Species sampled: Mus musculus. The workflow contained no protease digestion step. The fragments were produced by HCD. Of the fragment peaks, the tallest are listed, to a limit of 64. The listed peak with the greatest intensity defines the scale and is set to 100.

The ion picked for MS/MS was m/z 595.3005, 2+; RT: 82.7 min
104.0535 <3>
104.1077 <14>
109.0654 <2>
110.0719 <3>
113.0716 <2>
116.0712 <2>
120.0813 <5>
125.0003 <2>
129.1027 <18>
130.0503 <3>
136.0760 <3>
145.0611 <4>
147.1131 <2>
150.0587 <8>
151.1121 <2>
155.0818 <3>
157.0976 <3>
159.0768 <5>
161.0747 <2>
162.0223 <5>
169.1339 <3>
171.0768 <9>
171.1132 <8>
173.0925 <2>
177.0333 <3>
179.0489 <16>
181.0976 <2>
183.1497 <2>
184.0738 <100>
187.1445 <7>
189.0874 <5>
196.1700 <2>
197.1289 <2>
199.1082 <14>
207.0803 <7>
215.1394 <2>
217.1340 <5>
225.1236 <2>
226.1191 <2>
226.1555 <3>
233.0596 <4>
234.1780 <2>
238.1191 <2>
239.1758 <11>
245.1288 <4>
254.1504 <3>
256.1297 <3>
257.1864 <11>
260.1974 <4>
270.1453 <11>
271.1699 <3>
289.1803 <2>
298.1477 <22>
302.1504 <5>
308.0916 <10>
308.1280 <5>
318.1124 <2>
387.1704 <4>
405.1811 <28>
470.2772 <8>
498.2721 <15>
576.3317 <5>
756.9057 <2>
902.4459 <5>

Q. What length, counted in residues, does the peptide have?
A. 12 residues long.

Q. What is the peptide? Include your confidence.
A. STVPFGPVPTGM [0.99]

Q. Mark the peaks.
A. {"405.18": "y4+", "270.15": "b3-H2O+", "171.08": "b2-H2O+", "150.06": "y1+", "207.08": "y2+", "120.08": "imm F", "902.45": "y9+", "308.13": "y3+", "189.09": "b2+", "387.17": "y4-H2O+", "104.05": "imm M"}

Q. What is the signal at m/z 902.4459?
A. m/z 902.4459 represents y9+, namely the last 9 residues (PFGPVPTGM), charge 1+.

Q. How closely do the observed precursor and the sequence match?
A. Taking 595.2997 as the calculated m/z, the error equals +1.3 ppm.

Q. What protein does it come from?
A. MAPK-interacting and spindle-stabilizing protein-like (Mapk1ip1l, Q8BH93), residues 61 to 72.